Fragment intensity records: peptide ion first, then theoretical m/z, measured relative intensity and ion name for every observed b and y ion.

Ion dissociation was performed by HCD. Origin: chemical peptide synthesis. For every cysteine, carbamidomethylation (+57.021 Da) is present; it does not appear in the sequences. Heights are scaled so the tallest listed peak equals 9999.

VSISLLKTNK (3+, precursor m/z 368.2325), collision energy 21
(147.1128, 100) "y1"
(187.1077, 500) "b2"
(358.7369, 200) "y6(2+)"
(362.2034, 200) "y3"
(402.2529, 1600) "y7(2+)"
(458.7949, 2800) "y8(2+)"
(490.2984, 400) "y4"
(502.3109, 9999) "y9(2+)"
(603.3824, 500) "y5"
(716.4665, 400) "y6"
(803.4985, 1899) "y7"

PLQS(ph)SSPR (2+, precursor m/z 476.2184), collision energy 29
(175.1190, 3999) "y1"
(211.1441, 9999) "b2"
(272.1717, 5400) "y2"
(339.2027, 4399) "b3"
(359.2037, 2600) "y3"
(446.2358, 5800) "y4"
(613.2341, 3701) "y5"
(741.2927, 3798) "y6"
(854.3768, 8398) "y7"

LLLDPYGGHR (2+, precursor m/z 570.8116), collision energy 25
(175.1190, 300) "y1"
(227.1754, 6699) "b2"
(312.1779, 100) "y2"
(340.2595, 1000) "b3"
(343.6721, 2900) "y6(2+)"
(369.1993, 100) "y3"
(401.1855, 1000) "y7(2+)"
(426.2208, 500) "y4"
(455.2864, 2600) "b4"
(457.7276, 3100) "y8(2+)"
(514.2696, 1400) "y9(2+)"
(589.2841, 400) "y5"
(686.3369, 9999) "y6"
(801.3638, 4299) "y7"
(914.4479, 5097) "y8"
(966.5043, 100) "b9"
(1027.5320, 300) "y9"

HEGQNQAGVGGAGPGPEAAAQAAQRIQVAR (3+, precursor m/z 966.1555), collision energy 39
(175.1190, 5268) "y1"
(246.1561, 1075) "y2"
(267.1088, 9999) "b2"
(324.1302, 1183) "b3"
(345.2245, 752) "y3"
(452.1888, 1827) "b4"
(473.2831, 1290) "y4"
(506.8042, 430) "y9(2+)"
(566.2318, 2365) "b5"
(570.8334, 323) "y10(2+)"
(586.3671, 1505) "y5"
(641.8705, 538) "y12(2+)"
(677.3891, 3440) "y13(2+)"
(694.2903, 1612) "b6"
(765.3275, 1612) "b7"
(790.4368, 1075) "y15(2+)"
(818.9475, 645) "y16(2+)"
(822.3489, 1398) "b8"
(867.4739, 2365) "y17(2+)"
(895.9846, 2365) "y18(2+)"
(921.4173, 1183) "b9"
(931.5032, 1290) "y19(2+)"
(960.0139, 1612) "y20(2+)"
(988.5247, 5698) "y21(2+)"
(1012.6010, 215) "y9"
(1035.4602, 430) "b11"
(1038.0588, 1183) "y22(2+)"
(1066.5696, 4516) "y23(2+)"
(1102.0881, 3440) "y24(2+)"
(1163.5188, 645) "b13"
(1166.1174, 645) "y25(2+)"
(1223.1389, 860) "y26(2+)"
(1282.7339, 215) "y12"
(1287.1682, 215) "y27(2+)"
(1315.6790, 2688) "y28(2+)"
(1353.7710, 323) "y13"
(1380.2002, 1075) "y29(2+)"

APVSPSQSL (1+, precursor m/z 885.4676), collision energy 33
(132.1019, 400) "y1"
(169.0972, 1500) "b2"
(219.1339, 400) "y2"
(268.1656, 1100) "b3"
(347.1925, 1400) "y3"
(355.1976, 2800) "b4"
(434.2245, 1000) "y4"
(452.2504, 400) "b5"
(531.2773, 9999) "y5"
(539.2824, 700) "b6"
(618.3093, 3899) "y6"
(667.3409, 900) "b7"
(754.3730, 500) "b8"
(814.4305, 800) "y8"

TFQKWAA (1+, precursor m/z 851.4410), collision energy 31
(249.1234, 6401) "b2"
(377.1819, 6498) "b3"
(475.2664, 4899) "y4"
(505.2769, 2500) "b4"
(603.3250, 1100) "y5"
(691.3562, 9999) "b5"
(762.3933, 4799) "b6"

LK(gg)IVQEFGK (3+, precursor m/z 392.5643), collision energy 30
(147.1128, 3501) "y1"
(176.1050, 300) "y3(2+)"
(204.1343, 9599) "y2"
(284.6945, 300) "b4(2+)"
(351.2027, 9999) "y3"
(354.1898, 300) "y6(2+)"
(356.2292, 7597) "b2"
(469.3133, 8598) "b3"
(480.2453, 5400) "y4"
(531.8007, 200) "y8(2+)"
(568.3817, 3401) "b4"
(608.3038, 4599) "y5"
(696.4403, 400) "b5"
(707.3723, 2800) "y6"
(820.4564, 1700) "y7"

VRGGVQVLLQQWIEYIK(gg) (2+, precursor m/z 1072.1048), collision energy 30
(256.1768, 300) "b2"
(261.1557, 9999) "y1"
(374.2398, 7699) "y2"
(405.2532, 200) "b8(2+)"
(469.2881, 700) "b5"
(537.3031, 3701) "y3"
(589.8538, 1100) "b11(2+)"
(597.3467, 1100) "b6"
(666.3457, 2199) "y4"
(682.8935, 2500) "b12(2+)"
(696.4152, 1999) "b7"
(739.4355, 1200) "b13(2+)"
(779.4298, 600) "y5"
(803.9568, 2700) "b14(2+)"
(809.4992, 2900) "b8"
(885.4885, 1300) "b15(2+)"
(922.5833, 3798) "b9"
(965.5091, 600) "y6"
(1050.6418, 2700) "b10"
(1178.7004, 2900) "b11"
(1334.7103, 300) "y9"
(1364.7798, 1200) "b12"
(1477.8638, 2199) "b13"
(1606.9064, 2300) "b14"
(1769.9697, 1200) "b15"
(1883.0538, 1000) "b16"

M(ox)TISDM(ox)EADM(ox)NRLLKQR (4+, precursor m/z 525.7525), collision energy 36
(175.1190, 1899) "y1"
(216.1399, 200) "y3(2+)"
(249.0903, 3100) "b2"
(303.1775, 900) "y2"
(358.8782, 200) "y8(3+)"
(362.1744, 1800) "b3"
(397.2205, 400) "y9(3+)"
(407.2745, 200) "y6(2+)"
(420.8996, 500) "y10(3+)"
(431.2725, 1500) "y3"
(449.2065, 400) "b4"
(464.2960, 1400) "y7(2+)"
(512.9255, 900) "y12(3+)"
(537.8137, 5097) "y8(2+)"
(544.3566, 1000) "y4"
(551.2679, 400) "y13(3+)"
(564.2334, 2700) "b5"
(580.2786, 700) "y14(3+)"
(595.3271, 9599) "y9(2+)"
(630.8457, 9999) "y10(2+)"
(657.4406, 800) "y5"
(695.3670, 6000) "y11(2+)"
(711.2688, 200) "b6"
(768.8847, 1100) "y12(2+)"
(826.3982, 700) "y13(2+)"
(869.9142, 1600) "y14(2+)"